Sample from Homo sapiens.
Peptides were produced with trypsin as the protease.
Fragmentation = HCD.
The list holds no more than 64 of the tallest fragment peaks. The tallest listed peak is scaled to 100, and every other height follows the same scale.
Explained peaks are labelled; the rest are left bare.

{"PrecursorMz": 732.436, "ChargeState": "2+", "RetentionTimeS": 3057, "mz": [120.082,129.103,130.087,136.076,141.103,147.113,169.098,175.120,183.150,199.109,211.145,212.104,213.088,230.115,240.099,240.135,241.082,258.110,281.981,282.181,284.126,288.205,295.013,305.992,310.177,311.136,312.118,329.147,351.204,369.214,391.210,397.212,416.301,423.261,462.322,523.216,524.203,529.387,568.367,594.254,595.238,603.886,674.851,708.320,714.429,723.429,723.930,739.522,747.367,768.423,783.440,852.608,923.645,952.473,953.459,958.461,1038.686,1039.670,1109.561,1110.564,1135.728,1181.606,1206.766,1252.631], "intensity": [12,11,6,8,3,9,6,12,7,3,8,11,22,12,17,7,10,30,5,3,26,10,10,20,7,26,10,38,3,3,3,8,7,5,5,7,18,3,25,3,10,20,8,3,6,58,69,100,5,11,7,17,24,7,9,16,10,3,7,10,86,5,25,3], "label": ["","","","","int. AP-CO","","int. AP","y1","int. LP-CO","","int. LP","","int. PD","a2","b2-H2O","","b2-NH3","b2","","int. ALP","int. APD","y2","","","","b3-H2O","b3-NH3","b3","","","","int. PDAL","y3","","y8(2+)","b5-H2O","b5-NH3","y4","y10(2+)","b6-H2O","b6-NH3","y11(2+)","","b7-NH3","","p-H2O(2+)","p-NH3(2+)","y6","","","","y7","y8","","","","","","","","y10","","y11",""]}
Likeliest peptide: QEAPDALPLLKIR, probability 99%
Formula: C66H114N18O19; Calculated mass: 1462.8508 Da; Share of listed intensity explained: 76%; Bond coverage: 9 of 12; Neutral mass: 1462.857 Da